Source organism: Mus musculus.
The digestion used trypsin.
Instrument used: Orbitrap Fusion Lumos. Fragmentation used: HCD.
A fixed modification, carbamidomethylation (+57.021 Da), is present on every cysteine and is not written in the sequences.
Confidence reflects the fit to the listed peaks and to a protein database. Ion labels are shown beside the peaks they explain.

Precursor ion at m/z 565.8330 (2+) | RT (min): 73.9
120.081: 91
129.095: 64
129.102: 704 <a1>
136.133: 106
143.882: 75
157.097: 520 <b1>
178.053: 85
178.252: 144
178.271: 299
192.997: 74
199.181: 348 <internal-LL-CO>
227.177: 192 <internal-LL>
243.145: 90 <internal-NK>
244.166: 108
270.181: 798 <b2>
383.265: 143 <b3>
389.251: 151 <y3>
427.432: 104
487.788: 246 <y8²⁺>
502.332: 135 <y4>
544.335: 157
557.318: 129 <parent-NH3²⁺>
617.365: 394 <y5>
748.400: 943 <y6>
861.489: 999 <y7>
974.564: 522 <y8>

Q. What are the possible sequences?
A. (carb)-ILLMDLNKK
How sure: 90%
Competing matches: none

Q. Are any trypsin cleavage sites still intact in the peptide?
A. 1, located after K8.

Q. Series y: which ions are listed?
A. y3, y4, y5, y6, y7 and y8.

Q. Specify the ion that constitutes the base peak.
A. m/z: 861.489 | Ion: y7 | Description: the last 7 residues (LMDLNKK), charge 1+